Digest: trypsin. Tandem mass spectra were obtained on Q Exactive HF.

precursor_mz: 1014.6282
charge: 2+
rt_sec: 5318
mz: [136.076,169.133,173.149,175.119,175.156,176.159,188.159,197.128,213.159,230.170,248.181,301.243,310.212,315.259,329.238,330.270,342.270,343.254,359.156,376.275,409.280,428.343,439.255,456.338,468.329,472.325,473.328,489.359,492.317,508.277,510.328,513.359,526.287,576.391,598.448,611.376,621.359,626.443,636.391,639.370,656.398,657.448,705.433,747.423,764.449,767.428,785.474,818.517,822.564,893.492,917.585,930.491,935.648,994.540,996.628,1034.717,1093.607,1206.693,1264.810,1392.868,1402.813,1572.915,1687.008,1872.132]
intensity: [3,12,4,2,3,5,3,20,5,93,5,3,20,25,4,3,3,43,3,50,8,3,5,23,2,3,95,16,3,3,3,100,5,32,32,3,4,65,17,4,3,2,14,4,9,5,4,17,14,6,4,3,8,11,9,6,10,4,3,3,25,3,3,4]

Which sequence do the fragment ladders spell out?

In neutral form, the 2+ precursor at m/z 1014.6282 has a mass of 2027.242 Da.

Beginning at water plus a proton (19.018), read the y ions from the C-terminus:
y1 376.275: +357.257 = K(+229.16)
y2 473.328: +97.053 = P
y3 636.391: +163.063 = Y
y4 764.449: +128.058 = Q
y5 893.492: +129.043 = E
y6 994.540: +101.048 = T
y7 1093.607: +99.067 = V
y8 1206.693: +113.086 = L/I
y10 1402.813: +196.120 = possibly P + V (order not shown)
y12 1572.915: +170.102 = possibly A + V, or G + L/I (order not shown)
Gap between the last y ion and the whole peptide (MH+): 455.33 = a mass that would fit L/I + L/I, after taking off the terminal +229.16

b ladder from the N-terminus, baseline proton = 1.007:
b1 343.254: +342.247 = L/I with the terminal +229.16
b2 456.338: +113.084 = L/I
b3 513.359: +57.021 = G
b4 626.443: +113.084 = L/I
b6 822.564: +196.121 = possibly P + V (order not shown)
b7 935.648: +113.084 = L/I
b8 1034.717: +99.069 = V
b10 1264.810: +230.093 = possibly E + T, or M + V (order not shown)
b11 1392.868: +128.058 = Q
The last b ion falls 617.37 short of MH+ minus water, which corresponds to a stretch of undetermined residues

These singly charged ions give only part of the sequence: [TMT6plex]-LLGL[gap 196.121]LVTEQYPK[TMT6plex]. L stands for leucine or isoleucine, which have the same mass.

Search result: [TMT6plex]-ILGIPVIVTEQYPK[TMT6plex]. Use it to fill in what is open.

196.121 = PV (calculated 196.121)
The whole peptide comes to 2027.244 Da, against 2027.242 measured.

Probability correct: 99%
Peaks accounted for: b3 at 513.359 | y2 at 473.328 | intact tag at 230.170 | b4 at 626.443 | y1 at 376.275 | b1 at 343.254 | a4 at 598.448 | a1 at 315.259 | y10 at 1402.813 | b2 at 456.338 | int. IPV at 310.212 | int. PV at 197.128 | y3 at 636.391 | b6 at 822.564 | int. PV-CO at 169.133 | y6 at 994.540 | y7 at 1093.607 | y4 at 764.449 | b7 at 935.648 | int. PVIV at 409.280 | y5 at 893.492 | b8 at 1034.717 | int. VI at 213.159 | y4-NH3 at 747.423 | int. PVIVTE at 639.370 | y8 at 1206.693 | imm(Y) at 136.076 | int. TEQ at 359.156 | a2 at 428.343 | b11 at 1392.868 | int. PVIVT at 510.328 | b10 at 1264.810 | y12 at 1572.915